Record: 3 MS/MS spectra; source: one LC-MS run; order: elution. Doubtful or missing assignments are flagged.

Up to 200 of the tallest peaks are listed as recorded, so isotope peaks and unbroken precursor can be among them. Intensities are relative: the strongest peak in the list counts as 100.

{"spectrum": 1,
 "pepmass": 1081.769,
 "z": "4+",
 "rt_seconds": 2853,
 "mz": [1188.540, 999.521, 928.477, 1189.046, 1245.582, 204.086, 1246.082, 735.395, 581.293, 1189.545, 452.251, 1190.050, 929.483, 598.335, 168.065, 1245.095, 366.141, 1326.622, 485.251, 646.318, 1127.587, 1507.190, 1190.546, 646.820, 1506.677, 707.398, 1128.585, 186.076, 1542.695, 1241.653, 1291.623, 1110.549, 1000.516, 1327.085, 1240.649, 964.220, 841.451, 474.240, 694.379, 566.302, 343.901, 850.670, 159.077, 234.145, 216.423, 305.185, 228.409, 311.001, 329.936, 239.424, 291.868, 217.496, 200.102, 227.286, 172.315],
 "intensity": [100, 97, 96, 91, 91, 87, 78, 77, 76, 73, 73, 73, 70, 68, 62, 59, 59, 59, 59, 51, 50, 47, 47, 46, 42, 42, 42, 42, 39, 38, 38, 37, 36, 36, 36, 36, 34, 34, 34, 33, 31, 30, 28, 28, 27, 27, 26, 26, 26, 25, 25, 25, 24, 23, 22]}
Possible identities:
  SFLHLHPDIAC(cam)VTSMDADHLDIYGTSDAIQASFIEFASK via the M+1 peak - confident
Elemental formula: C192H288N48O62S2
Calculated monoisotopic mass: 4322.0300 Da
Source protein: UDP-N-acetylmuramate--L-alanine ligase (murC, A5FIY4)
Order not shown by the fragments: S1-H4, P7-D8, I9-A10, V12-D21, G24-D27, S38-K39
Labelled peaks: 159.077 -> GT internal, 200.102 -> QA internal, 234.145 -> y2, 305.185 -> y3, 452.251 -> y4, 474.240 -> b8++, 485.251 -> b4, 566.302 -> b10++, 581.293 -> y5, 598.335 -> b5, 646.318 -> b11++, 646.820 -> b11++ iso1, 694.379 -> y6, 707.398 -> a6, 735.395 -> b6, 841.451 -> y7, 928.477 -> y8, 929.483 -> y8 iso1, 999.521 -> y9, 1000.516 -> y9 iso1, 1110.549 -> y10-NH3, 1127.587 -> y10, 1128.585 -> y10 iso1, 1188.540 -> b21++, 1189.046 -> b21++ iso1, 1189.545 -> b21++ iso2, 1190.050 -> b21++ iso3, 1240.649 -> y11, 1241.653 -> y11 iso1, 1245.095 -> b22++, 1291.623 -> b11, 1326.622 -> b23++, 1506.677 -> b27++, 1507.190 -> b27++ iso1

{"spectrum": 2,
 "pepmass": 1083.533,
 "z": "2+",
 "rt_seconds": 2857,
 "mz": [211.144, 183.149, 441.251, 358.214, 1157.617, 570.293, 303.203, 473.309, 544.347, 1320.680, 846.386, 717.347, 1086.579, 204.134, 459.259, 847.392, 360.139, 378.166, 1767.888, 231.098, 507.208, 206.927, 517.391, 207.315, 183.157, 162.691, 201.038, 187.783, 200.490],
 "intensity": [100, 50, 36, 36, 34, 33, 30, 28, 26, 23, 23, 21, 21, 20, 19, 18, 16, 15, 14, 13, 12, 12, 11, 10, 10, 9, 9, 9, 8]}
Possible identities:
  (+26)-ALFTEEEYAENADLAGLVGK - fairly confident
Calculated monoisotopic mass: 2165.0528 Da
Source protein: Polyribonucleotide nucleotidyltransferase (pnp, A5FJZ1)
Order not shown by the fragments: A1-L2, E10-L14, G16-L17, G19-K20
Labelled peaks: 183.149 -> a2, 204.134 -> y2, 211.144 -> b2, 231.098 -> TE internal, 303.203 -> y3, 358.214 -> b3, 360.139 -> TEE internal, 378.166 -> FTE internal, 441.251 -> b4-H2O, 459.259 -> b4, 473.309 -> y5, 507.208 -> FTEE internal, 544.347 -> y6, 570.293 -> b5-H2O, 717.347 -> b6, 846.386 -> b7, 847.392 -> b7 iso1, 1086.579 -> y11, 1157.617 -> y12, 1320.680 -> y13

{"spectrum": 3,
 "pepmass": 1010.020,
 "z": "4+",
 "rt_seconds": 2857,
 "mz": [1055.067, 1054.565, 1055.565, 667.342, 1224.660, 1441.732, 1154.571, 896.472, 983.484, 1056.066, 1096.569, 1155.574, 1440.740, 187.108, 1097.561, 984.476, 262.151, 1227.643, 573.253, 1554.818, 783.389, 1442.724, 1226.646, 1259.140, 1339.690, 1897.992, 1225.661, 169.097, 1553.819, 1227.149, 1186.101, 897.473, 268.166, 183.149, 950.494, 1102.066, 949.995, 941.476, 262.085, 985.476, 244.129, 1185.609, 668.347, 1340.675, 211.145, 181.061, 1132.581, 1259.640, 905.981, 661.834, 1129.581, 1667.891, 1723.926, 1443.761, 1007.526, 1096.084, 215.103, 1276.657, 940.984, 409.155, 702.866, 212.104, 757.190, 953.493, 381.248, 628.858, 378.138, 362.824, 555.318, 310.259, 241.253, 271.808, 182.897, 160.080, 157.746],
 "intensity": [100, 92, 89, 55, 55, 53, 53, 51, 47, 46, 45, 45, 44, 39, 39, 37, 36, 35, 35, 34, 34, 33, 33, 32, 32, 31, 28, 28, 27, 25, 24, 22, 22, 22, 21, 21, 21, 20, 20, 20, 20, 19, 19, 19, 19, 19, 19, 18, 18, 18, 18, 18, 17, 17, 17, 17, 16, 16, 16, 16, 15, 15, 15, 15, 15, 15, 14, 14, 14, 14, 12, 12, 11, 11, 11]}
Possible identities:
  DVDKDPLLGSNPAVVFNM(ox)PLSSGLLTDKLTTNYLESR via the M+1 peak - leaning
  DVDKDPLLGSNPAVVFN(deam)M(ox)PLSSGLLTDKLTTNYLESR - doubtful
Source protein: LVIVD repeat protein (Fjoh_2960, A5FFN4)
Labelled peaks (best match): 169.097 -> PA internal, 183.149 -> PL-CO internal, 187.108 -> a2, 211.145 -> PL internal, 212.104 -> NP internal, 215.103 -> b2, 244.129 -> y4-NH3++, 262.085 -> NM(ox) internal, 262.151 -> y2, 268.166 -> PAV internal, 381.248 -> PLLG internal, 409.155 -> FNM(ox) internal, 555.318 -> PLSSGL internal, 573.253 -> b5, 661.834 -> b13++, 667.342 -> y5, 668.347 -> y5 iso1, 783.389 -> b7, 896.472 -> b8, 897.473 -> b8 iso1, 905.981 -> y16++, 940.984 -> y17-NH3++, 953.493 -> b9, 983.484 -> y8, 1054.565 -> y19++, 1055.067 -> y19++ iso1, 1055.565 -> y19++ iso2, 1056.066 -> y19++ iso3, 1096.569 -> y9, 1154.571 -> b11, 1155.574 -> b11 iso1, 1224.660 -> y10, 1225.661 -> y10 iso1, 1339.690 -> y11, 1340.675 -> b26-NH3++, 1440.740 -> y12, 1441.732 -> y12 iso1, 1442.724 -> y12 iso2, 1553.819 -> y13, 1554.818 -> y13 iso1, 1723.926 -> y15, 1897.992 -> y17

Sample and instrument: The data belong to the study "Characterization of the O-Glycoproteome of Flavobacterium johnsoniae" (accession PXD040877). Derived from Flavobacterium johnsoniae UW101. Experimental condition: strain: UW101; extract: SDS-PAGE gel bands, trypsin digest. The digest was prepared with trypsin. The data come from Orbitrap Fusion Lumos.